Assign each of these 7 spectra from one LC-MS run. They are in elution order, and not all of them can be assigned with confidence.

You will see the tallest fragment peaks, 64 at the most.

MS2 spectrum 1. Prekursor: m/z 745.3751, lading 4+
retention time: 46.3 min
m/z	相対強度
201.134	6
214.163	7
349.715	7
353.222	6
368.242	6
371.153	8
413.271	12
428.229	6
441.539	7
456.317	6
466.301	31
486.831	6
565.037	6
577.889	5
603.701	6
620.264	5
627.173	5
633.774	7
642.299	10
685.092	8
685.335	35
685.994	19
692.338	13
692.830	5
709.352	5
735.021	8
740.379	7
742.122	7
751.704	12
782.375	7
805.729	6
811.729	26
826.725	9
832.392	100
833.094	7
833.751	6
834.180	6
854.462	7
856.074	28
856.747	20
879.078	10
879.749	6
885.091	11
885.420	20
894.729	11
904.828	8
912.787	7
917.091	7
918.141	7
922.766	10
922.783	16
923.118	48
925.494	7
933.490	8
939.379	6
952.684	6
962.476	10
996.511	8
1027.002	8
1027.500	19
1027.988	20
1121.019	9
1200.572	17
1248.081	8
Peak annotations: y13++ (782.375), y17++ (1027.500), y17+++ (685.335), y22++ (1248.081), y22+++ (832.392), y23+++ (856.074), y24+++ (885.091), y25+++ (922.783), y25++++ (692.338), b4 (413.271), b9 (854.462), b10 (925.494), b5-H2O (466.301), PSAD internal (371.153), y24+++ 13C (885.420), y25+++ 13C (923.118)
Shortlist: {"VIISAPSADAPM(+15.99)FVM(+15.99)GVNHEKYNNTLK": "20%", "VIISAPSADAP(+15.99)MFVM(+15.99)GVNHEKYNNTLK": "5%", "anything else": "75%"}
The fragments leave the site open.

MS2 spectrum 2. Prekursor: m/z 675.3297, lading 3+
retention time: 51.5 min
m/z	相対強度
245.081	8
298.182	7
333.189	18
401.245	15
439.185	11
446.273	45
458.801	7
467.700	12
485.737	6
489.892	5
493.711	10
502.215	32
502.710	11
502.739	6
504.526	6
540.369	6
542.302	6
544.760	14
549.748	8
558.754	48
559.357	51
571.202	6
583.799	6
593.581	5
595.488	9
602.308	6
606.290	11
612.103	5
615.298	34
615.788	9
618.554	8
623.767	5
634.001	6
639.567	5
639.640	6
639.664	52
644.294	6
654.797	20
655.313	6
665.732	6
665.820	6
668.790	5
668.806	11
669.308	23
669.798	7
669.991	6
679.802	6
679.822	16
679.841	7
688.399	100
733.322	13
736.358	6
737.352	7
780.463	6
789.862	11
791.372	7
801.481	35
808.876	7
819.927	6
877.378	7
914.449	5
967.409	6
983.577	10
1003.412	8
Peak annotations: y3 (333.189), y4 (446.273), y5 (559.357), y6 (688.399), y7 (801.481), y7++ (401.245), b14++ (733.322), b15++ (789.862), y12-NH3++ (679.841)
Shortlist: {"AM(+31.99)KGAGTDEGC(+57.02)LIEILASR": "30%", "anything else": "70%"}

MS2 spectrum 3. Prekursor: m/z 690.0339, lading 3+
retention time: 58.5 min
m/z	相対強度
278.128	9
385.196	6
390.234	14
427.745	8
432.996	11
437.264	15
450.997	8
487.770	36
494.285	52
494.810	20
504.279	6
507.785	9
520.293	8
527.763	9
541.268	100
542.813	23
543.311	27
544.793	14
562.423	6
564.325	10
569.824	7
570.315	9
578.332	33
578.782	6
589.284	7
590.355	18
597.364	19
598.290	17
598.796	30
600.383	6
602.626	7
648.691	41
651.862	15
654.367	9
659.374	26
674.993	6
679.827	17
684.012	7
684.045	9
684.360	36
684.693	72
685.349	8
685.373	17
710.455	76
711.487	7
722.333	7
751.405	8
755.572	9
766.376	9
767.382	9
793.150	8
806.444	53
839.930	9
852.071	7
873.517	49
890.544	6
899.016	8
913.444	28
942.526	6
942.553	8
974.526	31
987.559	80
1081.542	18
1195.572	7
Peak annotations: no assignments
Shortlist: none found

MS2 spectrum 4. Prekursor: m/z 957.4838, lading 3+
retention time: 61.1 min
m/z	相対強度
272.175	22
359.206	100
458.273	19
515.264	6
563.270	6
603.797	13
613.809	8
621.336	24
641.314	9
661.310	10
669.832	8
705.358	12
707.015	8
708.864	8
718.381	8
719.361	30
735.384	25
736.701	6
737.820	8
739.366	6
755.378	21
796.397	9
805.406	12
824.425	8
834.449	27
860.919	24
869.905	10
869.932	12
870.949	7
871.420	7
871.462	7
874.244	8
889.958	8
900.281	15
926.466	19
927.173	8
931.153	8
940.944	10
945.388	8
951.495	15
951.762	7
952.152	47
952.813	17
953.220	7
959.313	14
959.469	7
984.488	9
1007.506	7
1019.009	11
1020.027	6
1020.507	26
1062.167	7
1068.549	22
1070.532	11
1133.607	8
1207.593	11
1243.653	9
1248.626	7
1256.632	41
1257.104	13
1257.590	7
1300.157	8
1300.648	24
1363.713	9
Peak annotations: y7 (834.449), y12++ (705.358), y18++ (1020.027), y19-NH3++ (1068.549), prec-NH3+++ (951.495)
Shortlist: {"YEILTPNSIPKGFM(+15.99)DGKQAC(+57.02)VLMIK isolated at M+1": "25%", "YEILTPN(+0.98)SIPKGFMDGKQAC(+57.02)VLM(+15.99)IK": "10%", "anything else": "65%"}

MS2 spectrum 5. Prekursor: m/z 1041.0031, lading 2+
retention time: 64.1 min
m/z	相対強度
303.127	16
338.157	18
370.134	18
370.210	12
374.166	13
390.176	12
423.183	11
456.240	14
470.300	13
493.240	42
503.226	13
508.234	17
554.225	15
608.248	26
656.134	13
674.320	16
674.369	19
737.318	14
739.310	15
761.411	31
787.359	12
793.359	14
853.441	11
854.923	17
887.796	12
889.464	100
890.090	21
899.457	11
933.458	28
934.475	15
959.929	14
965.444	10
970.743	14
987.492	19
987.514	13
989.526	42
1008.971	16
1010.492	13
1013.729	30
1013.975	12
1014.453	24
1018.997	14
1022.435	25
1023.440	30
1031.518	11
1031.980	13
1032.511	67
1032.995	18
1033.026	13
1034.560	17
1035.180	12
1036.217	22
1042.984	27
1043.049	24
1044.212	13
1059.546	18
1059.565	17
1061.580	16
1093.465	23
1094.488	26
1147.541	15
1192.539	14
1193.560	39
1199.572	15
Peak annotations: no assignments
Shortlist: unidentified

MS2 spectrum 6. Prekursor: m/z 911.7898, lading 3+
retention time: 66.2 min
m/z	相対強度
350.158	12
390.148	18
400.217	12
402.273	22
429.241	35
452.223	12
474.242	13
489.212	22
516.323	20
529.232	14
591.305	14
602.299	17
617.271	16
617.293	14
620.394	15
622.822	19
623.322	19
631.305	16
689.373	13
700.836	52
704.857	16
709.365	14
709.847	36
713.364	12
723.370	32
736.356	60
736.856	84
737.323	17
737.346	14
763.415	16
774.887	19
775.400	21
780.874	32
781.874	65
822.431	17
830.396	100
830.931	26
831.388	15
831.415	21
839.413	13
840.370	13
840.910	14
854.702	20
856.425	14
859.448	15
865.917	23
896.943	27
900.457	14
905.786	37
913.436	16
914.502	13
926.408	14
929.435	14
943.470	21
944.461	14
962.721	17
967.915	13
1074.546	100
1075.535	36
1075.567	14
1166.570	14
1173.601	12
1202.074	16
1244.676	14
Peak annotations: y9 (1074.546), y22++ (1202.074), b7 (617.293), b16++ (830.396), b17++ (865.917), y3-NH3 (400.217), y13-NH3++ (763.415), prec-H2O+++ (905.786)
Shortlist: {"AMKGAGTDEGC(+57.02)LIEILASRTP(+15.99)EEIR": "30%", "anything else": "70%"}

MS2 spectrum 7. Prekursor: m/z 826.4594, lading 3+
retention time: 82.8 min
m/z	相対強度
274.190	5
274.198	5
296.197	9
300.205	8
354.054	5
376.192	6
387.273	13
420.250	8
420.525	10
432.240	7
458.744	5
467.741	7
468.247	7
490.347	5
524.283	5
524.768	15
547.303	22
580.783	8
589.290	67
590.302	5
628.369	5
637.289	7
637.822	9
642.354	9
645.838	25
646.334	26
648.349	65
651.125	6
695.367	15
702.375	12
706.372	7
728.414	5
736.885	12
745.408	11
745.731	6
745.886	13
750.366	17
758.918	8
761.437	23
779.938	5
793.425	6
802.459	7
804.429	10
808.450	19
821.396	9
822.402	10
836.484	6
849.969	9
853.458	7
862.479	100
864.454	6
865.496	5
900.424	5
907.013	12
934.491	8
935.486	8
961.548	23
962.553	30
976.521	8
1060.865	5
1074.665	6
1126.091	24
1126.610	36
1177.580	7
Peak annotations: y2 (274.190), y3 (387.273), y4 (547.303), y5 (648.349), y6 (761.437), y7 (862.479), y8 (961.548), y20++ (1126.091), b9 (976.521)
Shortlist: {"LLPPPSEELALNELVTLTC(+57.02)LVR": "90%"}
Explained intensity: 33%; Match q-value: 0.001; Order not shown by the fragments: P3-L9, A10-L14, V21-R22

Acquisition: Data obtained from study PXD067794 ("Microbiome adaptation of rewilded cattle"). Sample organism: Bos taurus. Sample conditions: material: feces; setting: rewilded free-ranging herd, forest and coastal foraging; extract: microbial cell protein, in-gel tryptic digest. The sample was digested using trypsin. Spectrometer: timsTOF Pro.